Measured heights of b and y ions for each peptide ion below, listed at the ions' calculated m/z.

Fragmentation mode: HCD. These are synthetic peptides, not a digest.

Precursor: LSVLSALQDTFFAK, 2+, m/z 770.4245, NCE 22
147.113 11 y1+
201.123 10 b2+
218.150 17 y2+
300.192 36 b3+
365.218 17 y3+
413.276 36 b4+
500.308 17 b5+
512.287 12 y4+
520.774 1 y9++
564.290 2 y10++
571.345 25 b6+
613.334 11 y5+
620.832 22 y11++
670.366 25 y12++
684.429 23 b7+
713.882 6 y13++
728.361 30 y6+
812.488 12 b8+
856.420 58 y7+
927.515 6 b9+
969.504 63 y8+
1028.562 6 b10+
1040.541 48 y9+
1127.573 100 y10+
1175.631 4 b11+
1240.657 32 y11+
1322.699 4 b12+
1339.726 3 y12+
1393.736 4 b13+
1426.758 2 y13+

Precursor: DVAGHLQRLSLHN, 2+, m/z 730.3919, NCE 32
133.061 7 y1+
215.103 29 b2+
270.120 100 y2+
286.140 8 b3+
343.161 3 b4+
383.204 15 y3+
439.236 6 b8++
470.236 13 y4+
480.220 32 b5+
490.785 2 y8++
495.778 8 b9++
539.294 35 b10++
559.315 27 y9++
583.320 6 y5+
587.826 27 y10++
593.304 14 b6+
595.836 15 b11++
623.344 43 y11++
664.365 54 b12++
672.878 25 y12++
739.421 12 y6+
867.480 27 y7+
877.464 10 b8+
980.564 30 y8+
990.548 9 b9+
1077.580 15 b10+
1117.623 8 y9+
1174.644 13 y10+
1190.664 61 b11+
1245.681 6 y11+

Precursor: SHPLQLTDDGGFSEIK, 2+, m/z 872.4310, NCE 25
147.113 4 y1+
225.098 88 b2+
260.197 7 y2+
322.151 3 b3+
389.239 1 y3+
435.235 8 b4+
476.271 2 y4+
561.265 1 b11++
563.294 8 b5+
634.799 1 b12++
655.317 3 y12++
676.378 9 b6+
737.383 11 y7+
742.836 3 b14++
760.386 100 y14++
777.425 2 b7+
799.378 2 b15++
828.915 6 y15++
852.410 8 y8+
892.452 3 b8+
967.437 7 y9+
1007.479 4 b9+
1068.484 18 y10+
1121.522 1 b11+
1181.568 18 y11+
1268.591 3 b12+
1309.627 14 y12+
1422.711 6 y13+
1484.665 6 b14+
1519.764 97 y14+
1597.749 4 b15+

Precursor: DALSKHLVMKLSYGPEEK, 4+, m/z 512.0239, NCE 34
147.113 84 y1+
187.071 81 b2+
251.629 19 y4++
258.145 45 b5++
276.155 48 y2+
361.671 9 y6++
387.187 16 b4+
496.274 14 b13+++
502.251 39 y4+
510.938 35 y13+++
525.777 13 y9++
553.636 15 y14+++
559.272 97 y5+
582.647 44 y15+++
591.297 36 y10++
620.341 100 y16+++
640.831 23 y11++
652.341 16 b6+
662.376 15 b12++
697.373 34 y12++
722.336 55 y6+
765.425 15 b7+
765.903 42 y13++
772.419 13 b14++
809.368 89 y7+
873.466 12 y15++
922.452 53 y8+
1050.547 13 y9+
1181.587 10 y10+

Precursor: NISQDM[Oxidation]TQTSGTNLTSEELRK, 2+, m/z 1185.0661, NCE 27
228.134 15 b2+
303.214 12 y2+
416.298 12 y3+
558.252 11 b5+
761.415 29 y6+
906.444 40 y16++
1027.987 11 y18++
1071.503 100 y19++
1128.045 15 y20++
1190.638 13 y10+
1247.659 27 y11+
1334.691 29 y12+
1435.739 24 y13+
1563.797 15 y14+

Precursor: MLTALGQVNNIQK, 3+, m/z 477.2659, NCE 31
147.113 29 y1+
245.132 5 b2+
275.171 25 y2+
308.674 2 y5++
346.180 2 b3+
358.208 3 y6++
388.255 17 y3+
417.217 9 b4+
502.298 29 y4+
530.301 8 b5+
616.341 100 y5+
715.410 43 y6+
843.468 3 y7+
900.490 6 y8+

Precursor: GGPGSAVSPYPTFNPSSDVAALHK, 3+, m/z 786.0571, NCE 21
147.113 2 y1+
212.103 3 b3+
269.124 8 b4+
284.172 4 y2+
319.703 1 y6++
356.156 15 b5+
397.256 1 y3+
420.732 1 y8++
427.194 23 b6+
468.293 3 y4+
512.775 35 y10++
526.262 43 b7+
539.330 4 y5+
569.796 11 y11++
613.294 26 b8+
638.398 3 y6+
643.330 4 y12++
710.347 1 b9+
742.381 37 y14++
753.425 4 y7+
823.912 5 y15++
840.457 7 y8+
872.439 81 y16++
915.955 100 y17++
927.489 5 y9+
965.489 50 y18++
970.463 1 b11+
1001.007 28 y19++
1024.542 36 y10+
1044.523 10 y20++
1071.510 5 b12+
1073.034 5 y21++
1121.561 3 y22++
1138.585 7 y11+
1218.579 7 b13+
1285.654 2 y12+
1332.622 10 b14+
1483.754 3 y14+

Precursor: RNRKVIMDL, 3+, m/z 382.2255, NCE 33
132.102 65 y1+
214.130 3 b3++
247.129 13 y2+
271.151 2 b2+
278.177 17 b4++
327.712 17 b5++
384.254 33 b6++
427.252 7 b3+
449.774 49 b7++
507.287 100 b8++
654.416 3 b5+

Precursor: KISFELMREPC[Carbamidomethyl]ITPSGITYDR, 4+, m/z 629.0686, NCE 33
175.119 100 y1+
227.108 6 y3++
242.186 6 b2+
290.146 7 y2+
453.209 12 y3+
454.727 12 y8++
476.287 2 b4+
503.281 6 b8++
535.942 4 b13+++
554.257 29 y4+
567.802 3 b9++
605.329 6 b5+
616.329 7 b10++
667.341 6 y5+
696.344 15 b11++
724.362 15 y6+
752.886 8 b12++
803.410 5 b13++
811.394 16 y7+
908.447 30 y8+
1005.555 5 b8+